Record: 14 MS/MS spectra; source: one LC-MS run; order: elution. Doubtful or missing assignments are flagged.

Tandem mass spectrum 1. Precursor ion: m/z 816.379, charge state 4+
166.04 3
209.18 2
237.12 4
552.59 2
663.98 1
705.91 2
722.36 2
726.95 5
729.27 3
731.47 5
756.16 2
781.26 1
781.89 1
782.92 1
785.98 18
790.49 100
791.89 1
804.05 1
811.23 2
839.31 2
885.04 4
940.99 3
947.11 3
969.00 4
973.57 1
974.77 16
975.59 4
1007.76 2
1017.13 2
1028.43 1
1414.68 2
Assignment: HVM(cam)SVHASGDASHTARDEVDAAESTPTDRR, 10% or HVMSVH(cam)ASGDASHTARDEVDAAESTPTDRR, 10% or HVMSVHASGDASH(cam)TARDEVDAAESTPTDRR, 10% or something else, 70%
Matched peaks, assuming the first:
y2++ 166.04
y10++ 552.59
y20+++ 729.27
y25+++ 885.04
y27+++ 947.11
b2 237.12

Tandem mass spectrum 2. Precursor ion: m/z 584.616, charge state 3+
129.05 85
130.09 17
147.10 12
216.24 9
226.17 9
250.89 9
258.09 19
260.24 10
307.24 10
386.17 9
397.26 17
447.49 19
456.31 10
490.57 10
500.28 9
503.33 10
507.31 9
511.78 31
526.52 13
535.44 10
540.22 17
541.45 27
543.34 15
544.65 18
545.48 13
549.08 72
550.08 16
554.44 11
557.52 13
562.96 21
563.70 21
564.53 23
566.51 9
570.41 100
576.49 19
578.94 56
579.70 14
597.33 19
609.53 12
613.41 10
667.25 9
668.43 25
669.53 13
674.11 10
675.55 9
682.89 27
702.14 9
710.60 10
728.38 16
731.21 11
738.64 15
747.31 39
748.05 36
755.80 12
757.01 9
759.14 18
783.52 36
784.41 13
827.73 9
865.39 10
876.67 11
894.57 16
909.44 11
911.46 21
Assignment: (carb)-SKEEQELHDIHSTR, 65% or SK(carb)EEQELHDIHSTR, 15% or something else, 20%
Matched peaks, assuming the first:
y4 500.28
y5 613.41
y6 728.38
y7 865.39
y9++ 554.44
y11++ 682.89
y12++ 747.31
b9++ 570.41
parent-H2O+++ 578.94

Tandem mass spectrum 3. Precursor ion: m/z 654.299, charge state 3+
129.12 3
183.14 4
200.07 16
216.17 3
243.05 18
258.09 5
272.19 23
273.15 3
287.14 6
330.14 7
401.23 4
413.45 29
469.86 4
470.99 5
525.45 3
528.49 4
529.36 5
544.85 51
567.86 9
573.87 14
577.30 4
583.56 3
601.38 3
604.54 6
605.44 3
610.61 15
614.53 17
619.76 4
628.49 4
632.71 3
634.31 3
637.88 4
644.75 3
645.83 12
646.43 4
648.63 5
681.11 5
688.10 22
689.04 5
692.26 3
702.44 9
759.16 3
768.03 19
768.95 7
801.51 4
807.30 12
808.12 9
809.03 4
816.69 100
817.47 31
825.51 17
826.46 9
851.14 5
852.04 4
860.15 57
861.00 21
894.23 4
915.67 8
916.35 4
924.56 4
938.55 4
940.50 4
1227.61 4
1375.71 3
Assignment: (carb)-AQSPC(cam)FGDDDPAKKEPR, 80% or something else, 20%
Matched peaks:
y2 272.19
y3 401.23
y4 529.36
y7 825.51
y7++ 413.45
y8 940.50
y8++ 470.99
y9++ 528.49
y11 1227.61
y11++ 614.53
y12++ 688.10
y13++ 768.03
y14++ 816.69
y14+++ 544.85
y15++ 860.15
y15+++ 573.87
b2 243.05
b3 330.14
y15-H2O+++ 567.86
y14-H2O++ or y7-H2O 807.30
y7 isotope 826.46

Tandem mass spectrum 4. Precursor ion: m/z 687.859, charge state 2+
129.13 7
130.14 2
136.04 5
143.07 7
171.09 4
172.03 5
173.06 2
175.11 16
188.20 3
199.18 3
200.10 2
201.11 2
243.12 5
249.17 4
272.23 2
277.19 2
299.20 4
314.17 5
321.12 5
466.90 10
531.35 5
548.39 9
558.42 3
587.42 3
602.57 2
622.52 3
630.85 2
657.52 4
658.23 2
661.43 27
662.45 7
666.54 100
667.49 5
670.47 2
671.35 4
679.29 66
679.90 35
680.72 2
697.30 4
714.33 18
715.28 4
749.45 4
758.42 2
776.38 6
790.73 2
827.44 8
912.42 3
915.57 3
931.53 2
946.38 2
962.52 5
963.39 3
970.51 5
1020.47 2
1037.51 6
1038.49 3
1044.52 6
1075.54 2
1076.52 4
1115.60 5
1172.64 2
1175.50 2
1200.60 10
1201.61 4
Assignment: (carb)-AGAAERDLPLYR, 85% or something else, 15%
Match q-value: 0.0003
Source protein: Gamma-enolase (Eno2, P17183)
Protein positions: 121-132
Matched peaks:
y1 175.11
y4 548.39
y5 661.43
y6 776.38
y7++ 466.90
y11++ 630.85
b2 172.03
b3 243.12
b4 314.17
b7 714.33
b8 827.44
b10 1037.51
b11 1200.60
y2-NH3 321.12
y6-H2O 758.42
y7-NH3 915.57
y8-NH3 1044.52
y9-NH3 1115.60
b7-NH3 697.30
b10-NH3 1020.47
a11 1172.64
parent-H2O++ 679.29
Y immonium 136.04
y5 isotope 662.45
b7 isotope 715.28
b10 isotope 1038.49
b11 isotope 1201.61

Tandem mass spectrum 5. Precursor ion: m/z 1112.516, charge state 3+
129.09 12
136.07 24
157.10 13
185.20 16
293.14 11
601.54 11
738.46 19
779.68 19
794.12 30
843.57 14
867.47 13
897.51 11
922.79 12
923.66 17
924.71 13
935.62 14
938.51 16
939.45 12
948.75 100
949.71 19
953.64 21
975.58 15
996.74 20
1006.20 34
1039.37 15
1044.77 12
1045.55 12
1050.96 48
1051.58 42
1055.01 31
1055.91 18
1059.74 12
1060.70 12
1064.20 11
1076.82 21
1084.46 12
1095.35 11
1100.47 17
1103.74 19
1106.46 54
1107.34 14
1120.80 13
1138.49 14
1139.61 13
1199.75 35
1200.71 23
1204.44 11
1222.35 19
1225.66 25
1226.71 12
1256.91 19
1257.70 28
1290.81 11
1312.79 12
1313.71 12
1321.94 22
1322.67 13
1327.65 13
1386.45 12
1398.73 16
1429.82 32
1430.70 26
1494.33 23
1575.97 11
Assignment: ALYESEENC(cam)EVDPIKC(cam)TASSLAEHQANLR selected as M+1, 90% or ALYESEEN(deam)C(cam)EVDPIKC(cam)TASSLAEHQANLR, 10%
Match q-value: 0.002
Source protein: Ras/Rap GTPase-activating protein SynGAP (Syngap1, F6SEU4)
Protein positions: 516-544
Matched peaks, assuming the first:
y5 601.54
y6 738.46
y7 867.47
y8 938.51
y9 1051.58
y10 1138.49
y11 1225.66
y14++ 779.68
y15++ 843.57
y17++ 948.75
y18++ 1006.20
y23++ 1321.94
y24++ 1386.45
y25++ 1429.82
y25+++ 953.64
y26++ 1494.33
y26+++ 996.74
y27++ 1575.97
y27+++ 1050.96
b2 185.20
y23-H2O++ 1312.79
a2 or y1-H2O 157.10
parent-H2O+++ 1106.46
Y immonium 136.07
y8 isotope 939.45
y11 isotope 1226.71

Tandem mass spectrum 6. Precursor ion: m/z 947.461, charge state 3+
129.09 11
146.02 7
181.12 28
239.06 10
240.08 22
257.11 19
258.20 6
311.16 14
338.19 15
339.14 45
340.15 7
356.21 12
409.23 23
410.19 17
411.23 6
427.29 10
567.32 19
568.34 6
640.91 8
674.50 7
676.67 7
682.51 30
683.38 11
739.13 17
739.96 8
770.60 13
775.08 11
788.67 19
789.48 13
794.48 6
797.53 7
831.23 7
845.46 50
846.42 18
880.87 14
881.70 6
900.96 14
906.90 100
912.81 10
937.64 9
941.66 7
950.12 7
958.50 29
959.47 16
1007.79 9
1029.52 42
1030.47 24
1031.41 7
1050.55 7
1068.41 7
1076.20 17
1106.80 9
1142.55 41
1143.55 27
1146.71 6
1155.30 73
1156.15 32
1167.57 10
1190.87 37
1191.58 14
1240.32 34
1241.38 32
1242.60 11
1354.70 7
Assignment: QQVAPM(cam)DDETGKELVLALYDYQEK, 45% or QQVAPMD(cam)DETGKELVLALYDYQEK, 10% or QQVAPMDD(cam)ETGKELVLALYDYQEK, 5% or something else, 40%
Matched peaks, assuming the first:
y4 567.32
y5 682.51
y6 845.46
y7 958.50
y8 1029.52
y9 1142.55
y11 1354.70
y16++ 950.12
y17++ 1007.79
b2 257.11
b3 356.21
b4 427.29
b16++ 906.90
y13-H2O++ 797.53
b2-H2O 239.06
b2-NH3 240.08
b3-H2O 338.19
b3-NH3 339.14
b4-H2O 409.23
y1-H2O or b2++ 129.09
y4 isotope 568.34
y5 isotope 683.38
y6 isotope 846.42
y7 isotope 959.47
y8 isotope 1030.47
y9 isotope 1143.55

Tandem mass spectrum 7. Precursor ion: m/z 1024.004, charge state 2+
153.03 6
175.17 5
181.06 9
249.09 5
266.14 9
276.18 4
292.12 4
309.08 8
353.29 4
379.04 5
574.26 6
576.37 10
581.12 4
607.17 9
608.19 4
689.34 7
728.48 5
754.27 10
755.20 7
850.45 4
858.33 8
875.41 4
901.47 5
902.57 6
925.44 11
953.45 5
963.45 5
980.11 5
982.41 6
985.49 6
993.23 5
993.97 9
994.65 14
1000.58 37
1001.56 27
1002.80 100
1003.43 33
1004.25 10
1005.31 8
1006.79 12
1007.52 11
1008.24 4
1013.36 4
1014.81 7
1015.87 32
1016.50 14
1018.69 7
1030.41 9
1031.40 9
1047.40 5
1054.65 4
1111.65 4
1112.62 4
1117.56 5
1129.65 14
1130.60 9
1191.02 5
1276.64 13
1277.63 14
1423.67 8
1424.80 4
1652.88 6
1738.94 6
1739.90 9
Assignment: (carb)-HQSGGNFFEPTLLSNVTR, 90%
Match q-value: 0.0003
Source protein: Succinate-semialdehyde dehydrogenase, mitochondrial (Aldh5a1, Q8BWF0)
Protein positions: 401-418
Matched peaks:
y1 175.17
y2 276.18
y5 576.37
y6 689.34
y9 1000.58
y10 1129.65
y11 1276.64
y12 1423.67
y16 1738.94
b1 181.06
b2 309.08
b9 1047.40
y10-H2O 1111.65
b2-NH3 292.12
b3-NH3 379.04
b6-NH3 607.17
b7-NH3 754.27
b8-NH3 901.47
b9-NH3 1030.41
a1 153.03
y17-H2O++ or y17-NH3++ 925.44
parent-NH3++ 1015.87
b6-NH3 isotope 608.19
y9 isotope 1001.56
y10 isotope 1130.60
y12 isotope 1424.80

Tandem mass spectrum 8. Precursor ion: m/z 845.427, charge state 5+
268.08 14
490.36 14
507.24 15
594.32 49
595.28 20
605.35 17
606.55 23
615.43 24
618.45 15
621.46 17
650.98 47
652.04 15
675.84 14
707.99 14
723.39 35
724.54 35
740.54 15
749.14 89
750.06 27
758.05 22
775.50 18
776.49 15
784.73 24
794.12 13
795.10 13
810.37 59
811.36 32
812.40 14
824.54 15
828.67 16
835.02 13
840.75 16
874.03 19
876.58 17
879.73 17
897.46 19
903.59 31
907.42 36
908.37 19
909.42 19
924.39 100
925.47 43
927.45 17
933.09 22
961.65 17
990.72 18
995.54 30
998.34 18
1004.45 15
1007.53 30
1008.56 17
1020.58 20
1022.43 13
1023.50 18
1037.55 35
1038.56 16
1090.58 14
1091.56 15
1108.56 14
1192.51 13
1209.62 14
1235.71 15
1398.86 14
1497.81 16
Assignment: AALPSHVVTMLDNFPTNLHPM(cam)SQLSAAITALNSESNFAR, 20% or AALPSHVVTMLDNFPTNLH(cam)PMSQLSAAITALNSESNFAR, 15% or something else, 65%
Matched peaks, assuming the first:
y4 507.24
y5 594.32
y6 723.39
y7 810.37
y8 924.39
y9 1037.55
y10 1108.56
y11 1209.62
y11++ 605.35
b8 775.50
b9 876.58
b10 1007.53
b12 1235.71
b12++ 618.45
b13++ 675.84
b14++ 749.14
b18++ 961.65
y8-NH3 907.42
y10-H2O 1090.58
y10-NH3 1091.56
y5 isotope 595.28
y7 isotope 811.36
y8-NH3 isotope 908.37
y8 isotope 925.47
b10 isotope 1008.56
y9 isotope 1038.56

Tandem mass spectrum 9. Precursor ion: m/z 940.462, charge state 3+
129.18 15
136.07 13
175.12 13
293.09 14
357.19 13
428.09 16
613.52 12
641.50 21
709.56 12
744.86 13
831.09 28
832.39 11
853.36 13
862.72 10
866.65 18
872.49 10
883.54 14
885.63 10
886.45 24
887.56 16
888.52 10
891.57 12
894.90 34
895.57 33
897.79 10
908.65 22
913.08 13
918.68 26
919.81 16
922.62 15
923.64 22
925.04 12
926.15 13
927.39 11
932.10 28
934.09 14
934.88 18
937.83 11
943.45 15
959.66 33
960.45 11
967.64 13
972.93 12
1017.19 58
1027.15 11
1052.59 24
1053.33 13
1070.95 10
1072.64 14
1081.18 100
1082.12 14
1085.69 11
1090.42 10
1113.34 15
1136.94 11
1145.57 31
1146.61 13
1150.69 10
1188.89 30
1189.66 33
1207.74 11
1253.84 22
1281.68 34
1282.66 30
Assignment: LSLESEGAN(deam)EGATAAPELSALEEAFRR, 95%
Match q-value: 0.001
Source protein: Tubulin polymerization-promoting protein (Tppp, Q7TQD2)
Protein positions: 30-56
Matched peaks:
y1 175.12
y12++ 709.56
y13++ 744.86
y15++ 831.09
y16++ 866.65
y17++ 894.90
y18++ 959.66
y19++ 1017.19
y20++ 1052.59
y21++ 1081.18
y22++ 1145.57
y23++ 1188.89
y24++ 1253.84

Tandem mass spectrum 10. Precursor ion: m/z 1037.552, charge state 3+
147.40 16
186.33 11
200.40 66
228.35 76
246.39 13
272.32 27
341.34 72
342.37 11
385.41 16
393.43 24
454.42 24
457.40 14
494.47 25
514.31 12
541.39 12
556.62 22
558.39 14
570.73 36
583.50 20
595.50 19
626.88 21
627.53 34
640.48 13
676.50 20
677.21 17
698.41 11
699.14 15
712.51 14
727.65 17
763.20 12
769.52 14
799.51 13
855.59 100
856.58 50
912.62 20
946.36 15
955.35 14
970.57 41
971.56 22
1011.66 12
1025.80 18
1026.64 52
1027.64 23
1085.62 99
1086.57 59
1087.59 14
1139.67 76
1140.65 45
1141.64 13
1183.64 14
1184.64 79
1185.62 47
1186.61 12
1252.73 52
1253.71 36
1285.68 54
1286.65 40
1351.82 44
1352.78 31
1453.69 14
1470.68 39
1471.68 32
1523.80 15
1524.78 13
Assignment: unknown

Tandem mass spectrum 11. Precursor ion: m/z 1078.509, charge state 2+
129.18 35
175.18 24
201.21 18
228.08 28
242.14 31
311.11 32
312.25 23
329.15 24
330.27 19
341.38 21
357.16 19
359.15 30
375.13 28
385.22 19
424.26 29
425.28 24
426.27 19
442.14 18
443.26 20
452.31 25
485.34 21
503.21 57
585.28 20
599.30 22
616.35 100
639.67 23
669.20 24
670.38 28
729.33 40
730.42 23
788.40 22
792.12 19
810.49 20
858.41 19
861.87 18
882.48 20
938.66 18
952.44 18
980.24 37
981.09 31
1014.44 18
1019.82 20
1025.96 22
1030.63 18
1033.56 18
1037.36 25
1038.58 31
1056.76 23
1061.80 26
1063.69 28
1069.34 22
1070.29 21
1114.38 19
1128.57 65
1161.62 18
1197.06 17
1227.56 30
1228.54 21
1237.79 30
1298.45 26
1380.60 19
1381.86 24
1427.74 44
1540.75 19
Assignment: (carb)-TTEQLIEAVNNGDFEAYAK, 90%
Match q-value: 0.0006
Source protein: Calcium/calmodulin-dependent protein kinase type II subunit beta (Camk2b, P28652)
Protein positions: 417-435
Matched peaks:
y4 452.31
y9 1014.44
y10 1128.57
y11 1227.56
y12 1298.45
y13 1427.74
y14 1540.75
b3 375.13
b4 503.21
b5 616.35
b6 729.33
b7 858.41
y1-H2O 129.18
y2-NH3 201.21
b2-H2O 228.08
b3-H2O 357.16
b4-H2O 485.34
b5-NH3 599.30
y8-H2O or y16-H2O++ 882.48
parent-H2O++ 1069.34
b6 isotope 730.42
y11 isotope 1228.54

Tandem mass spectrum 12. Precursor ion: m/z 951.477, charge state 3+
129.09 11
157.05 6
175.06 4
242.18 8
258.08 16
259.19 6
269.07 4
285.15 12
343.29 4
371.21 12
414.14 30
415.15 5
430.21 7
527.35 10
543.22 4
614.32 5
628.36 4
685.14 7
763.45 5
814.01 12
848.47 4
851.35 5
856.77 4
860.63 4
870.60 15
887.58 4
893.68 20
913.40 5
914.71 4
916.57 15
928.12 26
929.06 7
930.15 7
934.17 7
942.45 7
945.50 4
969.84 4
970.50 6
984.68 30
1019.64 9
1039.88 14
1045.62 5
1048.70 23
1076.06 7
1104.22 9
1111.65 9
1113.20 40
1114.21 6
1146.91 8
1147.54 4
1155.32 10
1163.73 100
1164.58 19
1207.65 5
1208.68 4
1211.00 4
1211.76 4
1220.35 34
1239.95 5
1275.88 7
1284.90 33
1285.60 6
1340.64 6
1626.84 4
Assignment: (carb)-IQEITEQLDITTSEYEKEKLNER, 85% or something else, 15%
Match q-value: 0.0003
Source protein: 60 kDa heat shock protein, mitochondrial (Hspd1, P63038)
Protein positions: 371-393
Matched peaks:
y1 175.06
y7 916.57
y8 1045.62
y12++ 763.45
y13 1626.84
y14++ 870.60
y15++ 928.12
y16++ 984.68
y17++ 1048.70
y18++ 1113.20
y19++ 1163.73
y20++ 1220.35
y21++ 1284.90
b1 157.05
b2 285.15
b3 414.14
b4 527.35
b5 628.36
y18-H2O++ 1104.22
a1 129.09
a8 970.50
b22+++ or y22-H2O+++ 893.68
y17-H2O++ or y17-NH3++ 1039.88
b3 isotope 415.15

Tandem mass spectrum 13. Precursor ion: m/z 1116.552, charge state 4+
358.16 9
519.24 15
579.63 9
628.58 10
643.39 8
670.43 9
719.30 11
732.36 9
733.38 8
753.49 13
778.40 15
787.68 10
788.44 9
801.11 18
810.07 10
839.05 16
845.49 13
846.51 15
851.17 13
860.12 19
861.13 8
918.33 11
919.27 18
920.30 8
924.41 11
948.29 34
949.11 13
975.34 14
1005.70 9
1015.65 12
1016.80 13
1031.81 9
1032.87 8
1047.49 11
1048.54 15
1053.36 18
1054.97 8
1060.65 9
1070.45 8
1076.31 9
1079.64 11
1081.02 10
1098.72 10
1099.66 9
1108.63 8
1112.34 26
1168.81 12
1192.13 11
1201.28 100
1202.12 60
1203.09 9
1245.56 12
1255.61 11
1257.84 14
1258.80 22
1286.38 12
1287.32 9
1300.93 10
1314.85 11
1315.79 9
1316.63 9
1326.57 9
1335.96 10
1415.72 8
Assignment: HLEEPLSLQELDTSSGVLLPFFDPDTN(deam)IVYLC(cam)GKGDSSIR, 65% or HLEEPLSLQ(deam)ELDTSSGVLLPFFDPDTNIVYLC(cam)GKGDSSIR, 5% or something else, 30%
Matched peaks, assuming the first:
y11 1255.61
y11++ 628.58
y17++ 948.29
y21++ 1201.28
y23++ 1314.85
b6 719.30
b9 1047.49
b13++ 753.49
b18++ 975.34
b19++ 1031.81
parent-H2O++++ 1112.34

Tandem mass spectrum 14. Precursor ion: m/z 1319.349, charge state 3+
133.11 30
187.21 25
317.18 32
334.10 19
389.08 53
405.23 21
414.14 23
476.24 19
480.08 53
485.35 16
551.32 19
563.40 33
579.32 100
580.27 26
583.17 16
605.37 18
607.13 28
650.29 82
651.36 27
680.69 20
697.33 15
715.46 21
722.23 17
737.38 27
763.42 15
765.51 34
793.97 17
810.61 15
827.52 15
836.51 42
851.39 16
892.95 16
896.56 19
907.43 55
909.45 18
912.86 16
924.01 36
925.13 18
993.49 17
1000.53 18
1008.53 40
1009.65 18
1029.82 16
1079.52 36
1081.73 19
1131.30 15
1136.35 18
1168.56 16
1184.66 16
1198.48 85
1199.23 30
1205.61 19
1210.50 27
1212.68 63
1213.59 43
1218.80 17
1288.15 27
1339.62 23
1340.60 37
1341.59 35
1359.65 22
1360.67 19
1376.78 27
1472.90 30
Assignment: FADVLGLEEETLGSVPSPAC(cam)ALLLLFPLTAQ(deam)HENFR, 30% or FADVLGLEEETLGSVPSPAC(cam)ALLLLFPLTAQHEN(deam)FR, 15% or FADVLGLEEETLGSVPSPAC(cam)ALLLLFPLTAQHENFR selected as M+1, 10% or something else, 45%
Matched peaks, assuming the first:
y12++ 737.38
y21++ 1198.48
y25++ 1376.78
b3 334.10
b8-H2O 827.52
a4 405.23

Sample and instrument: Sample organism: Mus musculus. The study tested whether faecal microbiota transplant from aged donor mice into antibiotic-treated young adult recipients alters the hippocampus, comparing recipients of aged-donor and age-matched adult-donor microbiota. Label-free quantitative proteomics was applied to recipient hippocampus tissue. The digest was prepared with trypsin. Acquisition: HCD on Orbitrap Fusion ETD. Fragment m/z values are accurate only to about 0.5.